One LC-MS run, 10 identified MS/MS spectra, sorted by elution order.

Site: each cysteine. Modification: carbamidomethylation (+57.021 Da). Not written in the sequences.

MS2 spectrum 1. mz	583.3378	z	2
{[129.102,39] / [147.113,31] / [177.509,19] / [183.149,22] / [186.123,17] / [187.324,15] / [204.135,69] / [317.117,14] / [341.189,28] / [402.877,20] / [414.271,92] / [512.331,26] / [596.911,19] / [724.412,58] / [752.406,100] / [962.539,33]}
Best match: RIAGADPAPLGK (90%)
Modified residues: none
Ion assignments:
  147.11 y1
  204.14 y2
  414.27 y4
  341.19 b7++
  752.41 b8
  962.54 b10
  129.10 y1-H2O
  186.12 y2-H2O
  724.41 a8

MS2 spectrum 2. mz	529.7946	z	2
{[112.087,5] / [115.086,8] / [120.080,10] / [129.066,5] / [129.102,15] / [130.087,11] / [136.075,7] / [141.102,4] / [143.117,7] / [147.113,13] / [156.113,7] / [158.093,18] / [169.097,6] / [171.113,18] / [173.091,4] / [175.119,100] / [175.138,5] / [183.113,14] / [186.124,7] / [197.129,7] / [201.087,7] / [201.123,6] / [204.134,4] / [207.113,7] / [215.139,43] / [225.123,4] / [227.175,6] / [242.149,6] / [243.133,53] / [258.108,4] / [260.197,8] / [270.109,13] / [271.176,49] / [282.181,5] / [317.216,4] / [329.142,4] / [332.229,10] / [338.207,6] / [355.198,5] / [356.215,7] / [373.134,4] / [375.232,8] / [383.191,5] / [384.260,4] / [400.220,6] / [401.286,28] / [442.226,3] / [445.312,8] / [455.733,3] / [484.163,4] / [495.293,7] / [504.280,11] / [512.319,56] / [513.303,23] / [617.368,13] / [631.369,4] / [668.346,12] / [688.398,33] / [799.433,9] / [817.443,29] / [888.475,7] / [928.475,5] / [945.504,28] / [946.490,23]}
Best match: LGAEAIETVR (99%)
Modified residues: none
Ion assignments:
  175.12 y1
  375.23 y3
  504.28 y4
  617.37 y5
  688.40 y6
  817.44 y7
  888.48 y8
  945.50 y9
  171.11 b2
  242.15 b3
  442.23 b5
  158.09 y1-NH3
  799.43 y7-H2O
  400.22 y7-H2O++
  928.48 y9-NH3
  143.12 a2
  258.11 int GAE
  112.09 R-NH3 immonium

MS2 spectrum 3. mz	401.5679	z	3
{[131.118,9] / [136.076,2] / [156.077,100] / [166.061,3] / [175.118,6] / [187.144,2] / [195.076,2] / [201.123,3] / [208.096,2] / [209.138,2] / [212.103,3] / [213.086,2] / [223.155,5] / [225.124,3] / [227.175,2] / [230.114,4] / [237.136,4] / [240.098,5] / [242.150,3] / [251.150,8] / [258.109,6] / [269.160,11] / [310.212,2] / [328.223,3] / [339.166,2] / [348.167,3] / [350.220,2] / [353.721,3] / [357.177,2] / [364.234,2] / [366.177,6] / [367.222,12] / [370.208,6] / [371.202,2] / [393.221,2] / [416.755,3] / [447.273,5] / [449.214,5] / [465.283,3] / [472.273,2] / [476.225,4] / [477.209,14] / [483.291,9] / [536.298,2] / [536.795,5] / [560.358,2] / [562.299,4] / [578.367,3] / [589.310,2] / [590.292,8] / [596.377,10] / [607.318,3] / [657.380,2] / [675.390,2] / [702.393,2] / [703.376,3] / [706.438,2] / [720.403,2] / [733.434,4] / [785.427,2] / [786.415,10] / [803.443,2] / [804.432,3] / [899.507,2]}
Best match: GKPSLLDAFVR (90%)
Modified residues: none
Ion assignments:
  175.12 y1
  607.32 y5
  720.40 y6
  370.21 b4
  483.29 b5
  242.15 b5++
  596.38 b6
  589.31 y5-H2O
  590.29 y5-NH3
  702.39 y6-H2O
  703.38 y6-NH3
  465.28 b5-H2O
  578.37 b6-H2O

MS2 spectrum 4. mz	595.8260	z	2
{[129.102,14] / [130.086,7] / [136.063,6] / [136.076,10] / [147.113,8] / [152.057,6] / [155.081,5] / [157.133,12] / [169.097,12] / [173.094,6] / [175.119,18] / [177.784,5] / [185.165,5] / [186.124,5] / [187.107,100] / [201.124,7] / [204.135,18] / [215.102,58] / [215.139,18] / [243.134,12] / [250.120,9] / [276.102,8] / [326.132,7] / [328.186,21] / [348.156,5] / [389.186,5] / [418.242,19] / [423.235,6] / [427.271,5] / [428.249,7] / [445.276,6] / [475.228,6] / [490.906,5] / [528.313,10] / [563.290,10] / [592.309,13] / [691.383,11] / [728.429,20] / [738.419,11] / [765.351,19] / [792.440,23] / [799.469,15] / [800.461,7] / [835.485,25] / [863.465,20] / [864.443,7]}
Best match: DVLATVM[+15.9949]QIGK (99%)
Modified residues: oxidation on M7
Ion assignments:
  147.11 y1
  204.14 y2
  445.28 y4
  592.31 y5
  691.38 y6
  863.47 y8
  215.10 b2
  328.19 b3
  129.10 y1-H2O
  130.09 y1-NH3
  186.12 y2-H2O
  428.25 y4-NH3
  528.31 y5-CH4SO
  728.43 y7-CH4SO
  799.47 y8-CH4SO
  423.24 y8-H2O++
  187.11 a2
  201.12 int TV
  276.10 int M[+15.9949]Q
  348.16 int TVM[+15.9949]
  389.19 int M[+15.9949]QI

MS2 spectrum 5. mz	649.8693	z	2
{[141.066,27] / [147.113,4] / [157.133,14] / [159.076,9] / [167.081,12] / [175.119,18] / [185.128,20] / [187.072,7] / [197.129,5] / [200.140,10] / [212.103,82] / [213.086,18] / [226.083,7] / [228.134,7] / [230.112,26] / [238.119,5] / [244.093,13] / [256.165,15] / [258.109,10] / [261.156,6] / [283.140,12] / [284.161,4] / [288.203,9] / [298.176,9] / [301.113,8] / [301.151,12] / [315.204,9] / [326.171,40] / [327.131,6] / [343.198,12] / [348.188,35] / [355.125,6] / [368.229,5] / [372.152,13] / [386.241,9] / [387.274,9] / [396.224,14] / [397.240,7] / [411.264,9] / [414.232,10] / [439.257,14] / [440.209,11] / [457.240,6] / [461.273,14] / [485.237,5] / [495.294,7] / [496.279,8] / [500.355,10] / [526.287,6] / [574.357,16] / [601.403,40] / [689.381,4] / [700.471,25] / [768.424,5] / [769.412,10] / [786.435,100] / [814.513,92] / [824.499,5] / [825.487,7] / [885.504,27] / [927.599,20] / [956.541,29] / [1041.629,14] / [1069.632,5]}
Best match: GTALAVPDLISNK (99%)
Modified residues: none
Ion assignments:
  147.11 y1
  261.16 y2
  348.19 y3
  461.27 y4
  574.36 y5
  689.38 y6
  786.44 y7
  885.50 y8
  956.54 y9
  1069.63 y10
  159.08 b2
  230.11 b3
  343.20 b4
  414.23 b5
  768.42 y7-H2O
  769.41 y7-NH3
  141.07 b2-H2O
  212.10 b3-H2O
  396.22 b5-H2O
  495.29 b6-H2O
  315.20 a4
  386.24 a5
  157.13 int AL-CO
  185.13 int AL
  197.13 int VP
  213.09 int PD
  256.17 int ALA
  326.17 int PDL
  439.26 int PDLI
  526.29 int PDLIS
Further peaks fit a co-eluting peptide: AGENINVTLVLR (2+), giving y1 175.12, b3 258.11, y2 288.20, b4 372.15, y3 387.27, b5 485.24, y4 500.36, y5 601.40, y6 700.47, y7 814.51, y8 927.60

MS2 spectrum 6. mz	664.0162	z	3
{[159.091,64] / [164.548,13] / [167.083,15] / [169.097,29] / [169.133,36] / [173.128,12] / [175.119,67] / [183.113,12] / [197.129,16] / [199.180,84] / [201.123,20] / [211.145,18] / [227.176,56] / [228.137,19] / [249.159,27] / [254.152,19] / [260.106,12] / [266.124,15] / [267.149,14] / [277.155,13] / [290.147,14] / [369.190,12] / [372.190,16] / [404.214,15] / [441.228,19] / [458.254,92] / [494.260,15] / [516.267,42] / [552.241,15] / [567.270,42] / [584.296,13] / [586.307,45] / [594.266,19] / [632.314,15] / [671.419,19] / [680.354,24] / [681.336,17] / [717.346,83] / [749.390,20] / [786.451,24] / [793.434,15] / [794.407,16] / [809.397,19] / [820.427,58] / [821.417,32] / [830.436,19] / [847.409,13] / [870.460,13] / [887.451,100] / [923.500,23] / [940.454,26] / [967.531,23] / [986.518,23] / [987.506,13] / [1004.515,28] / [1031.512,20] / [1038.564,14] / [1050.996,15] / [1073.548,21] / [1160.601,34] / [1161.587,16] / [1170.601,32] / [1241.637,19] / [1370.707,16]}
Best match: LLDAAHQAPSVGLMQPWR (99%)
Modified residues: none
Ion assignments:
  175.12 y1
  458.25 y3
  586.31 y4
  717.35 y5
  830.44 y6
  887.45 y7
  986.52 y8
  1073.55 y9
  1170.60 y10
  1241.64 y11
  227.18 b2
  749.39 b7
  820.43 b8
  1004.52 b10
  1160.60 b12
  441.23 y3-NH3
  199.18 a2
  169.10 int AP
  260.11 int MQ
  266.12 int HQ
  159.09 W immonium

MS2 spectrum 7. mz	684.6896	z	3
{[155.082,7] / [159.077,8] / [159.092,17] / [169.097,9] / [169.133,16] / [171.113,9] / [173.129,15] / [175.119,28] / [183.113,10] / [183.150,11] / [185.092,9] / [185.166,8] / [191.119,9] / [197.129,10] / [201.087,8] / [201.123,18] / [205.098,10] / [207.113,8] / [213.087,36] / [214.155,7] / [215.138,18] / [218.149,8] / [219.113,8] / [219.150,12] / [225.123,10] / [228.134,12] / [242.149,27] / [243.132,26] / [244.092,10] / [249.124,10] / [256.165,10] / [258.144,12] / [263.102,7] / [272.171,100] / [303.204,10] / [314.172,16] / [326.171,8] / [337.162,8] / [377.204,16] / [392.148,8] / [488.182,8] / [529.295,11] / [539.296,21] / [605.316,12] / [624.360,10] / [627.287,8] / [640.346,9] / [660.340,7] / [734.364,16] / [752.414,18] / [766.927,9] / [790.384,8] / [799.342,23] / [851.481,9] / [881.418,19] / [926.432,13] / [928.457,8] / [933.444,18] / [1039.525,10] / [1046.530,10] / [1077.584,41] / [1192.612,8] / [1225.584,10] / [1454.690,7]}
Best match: ISLGVQDFDPEVQQAIHR (90%)
Modified residues: none
Ion assignments:
  175.12 y1
  624.36 y5
  752.41 y6
  851.48 y7
  1077.58 y9
  539.30 y9++
  1192.61 y10
  1454.69 y12
  201.12 b2
  183.11 b2-H2O
  173.13 a2
  258.14 int SLG
  326.17 int PEV

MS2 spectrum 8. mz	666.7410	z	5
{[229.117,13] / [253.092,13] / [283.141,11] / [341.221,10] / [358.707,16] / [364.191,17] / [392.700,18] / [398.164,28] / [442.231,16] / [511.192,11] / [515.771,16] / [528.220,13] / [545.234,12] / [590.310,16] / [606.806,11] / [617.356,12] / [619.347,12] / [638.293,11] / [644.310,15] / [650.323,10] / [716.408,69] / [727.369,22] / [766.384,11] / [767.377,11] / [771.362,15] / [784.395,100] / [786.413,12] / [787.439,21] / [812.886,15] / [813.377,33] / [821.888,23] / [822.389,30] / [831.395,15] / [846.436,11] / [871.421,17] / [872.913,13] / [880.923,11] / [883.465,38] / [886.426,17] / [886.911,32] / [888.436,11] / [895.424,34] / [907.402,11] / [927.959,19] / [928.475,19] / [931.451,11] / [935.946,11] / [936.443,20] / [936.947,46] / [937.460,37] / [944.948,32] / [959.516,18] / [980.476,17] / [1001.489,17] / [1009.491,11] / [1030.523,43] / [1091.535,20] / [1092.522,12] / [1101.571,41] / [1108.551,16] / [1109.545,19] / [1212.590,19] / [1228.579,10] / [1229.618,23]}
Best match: LVQFDHPDALLAHPANDFVQAFVGHDNTLK (90%)
Modified residues: none
Ion assignments:
  590.31 y5
  727.37 y6
  364.19 y6++
  784.40 y7
  392.70 y7++
  883.47 y8
  442.23 y8++
  1030.52 y9
  515.77 y9++
  1101.57 y10
  1229.62 y11
  888.44 y16++
  936.95 y17++
  341.22 b3
  927.96 b17++
  1001.49 b18++
  767.38 b21+++
  766.38 y7-H2O
  1212.59 y11-NH3
  606.81 y11-NH3++
  283.14 int PAN
  398.16 int PAND
  528.22 int QFDH
  545.23 int PANDF

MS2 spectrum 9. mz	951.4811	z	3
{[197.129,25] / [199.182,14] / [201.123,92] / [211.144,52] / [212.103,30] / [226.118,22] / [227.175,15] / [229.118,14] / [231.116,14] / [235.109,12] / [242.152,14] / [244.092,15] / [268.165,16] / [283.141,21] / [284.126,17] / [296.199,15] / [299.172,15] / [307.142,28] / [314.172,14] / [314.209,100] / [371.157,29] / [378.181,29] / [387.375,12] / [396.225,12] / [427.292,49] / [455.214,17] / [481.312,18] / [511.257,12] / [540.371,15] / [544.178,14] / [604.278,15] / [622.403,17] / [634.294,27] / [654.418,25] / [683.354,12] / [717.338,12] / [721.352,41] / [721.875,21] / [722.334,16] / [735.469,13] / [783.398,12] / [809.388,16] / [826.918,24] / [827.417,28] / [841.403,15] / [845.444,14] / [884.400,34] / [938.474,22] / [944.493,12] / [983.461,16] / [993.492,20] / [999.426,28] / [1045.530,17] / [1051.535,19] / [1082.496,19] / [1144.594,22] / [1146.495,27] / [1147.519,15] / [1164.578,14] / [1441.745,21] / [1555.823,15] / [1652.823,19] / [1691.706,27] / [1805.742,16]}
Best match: SILIIGAGPIIIGQACEFDYSGAQACK (90%)
Modified residues: only the fixed ones
Ion assignments:
  307.14 y2
  378.18 y3
  634.29 y6
  884.40 y8
  999.43 y9
  1146.50 y10
  1691.71 y15
  201.12 b2
  314.21 b3
  427.29 b4
  540.37 b5
  296.20 b3-H2O
  226.12 int AGP
  242.15 int IGA
  268.17 int GPI
  283.14 int GAGP
  299.17 int IGQ

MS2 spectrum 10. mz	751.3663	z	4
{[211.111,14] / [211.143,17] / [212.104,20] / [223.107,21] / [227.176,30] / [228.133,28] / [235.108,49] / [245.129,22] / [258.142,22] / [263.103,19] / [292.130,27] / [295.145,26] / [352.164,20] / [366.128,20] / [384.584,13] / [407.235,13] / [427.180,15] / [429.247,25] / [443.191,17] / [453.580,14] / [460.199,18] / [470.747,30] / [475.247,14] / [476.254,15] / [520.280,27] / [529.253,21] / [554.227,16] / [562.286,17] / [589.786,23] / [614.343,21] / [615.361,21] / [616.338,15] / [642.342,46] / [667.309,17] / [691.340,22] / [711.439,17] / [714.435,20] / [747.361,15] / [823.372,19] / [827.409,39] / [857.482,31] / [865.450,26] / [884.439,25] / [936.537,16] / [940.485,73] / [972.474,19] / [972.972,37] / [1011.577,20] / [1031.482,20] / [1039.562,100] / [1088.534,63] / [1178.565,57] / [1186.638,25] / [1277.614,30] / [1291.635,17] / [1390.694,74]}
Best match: DFYQLAASYDVPFFHLPLMNASAEQK (90%)
Modified residues: none
Ion assignments:
  475.25 y4
  562.29 y5
  747.36 y7
  1088.53 y10
  865.45 y15++
  972.47 y17++
  263.10 b2
  554.23 b4
  667.31 b5
  258.14 y2-NH3
  235.11 a2
  972.97 y17++ 13C

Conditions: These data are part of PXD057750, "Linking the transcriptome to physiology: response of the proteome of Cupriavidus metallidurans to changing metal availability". The sample was obtained from Cupriavidus metallidurans CH34. Conditions of this sample: medium: Tris-buffered mineral salt medium with sodium gluconate. Proteins were subjected to digestion with trypsin. The instrument in this experiment was Orbitrap Exploris 480; ions were fragmented by HCD.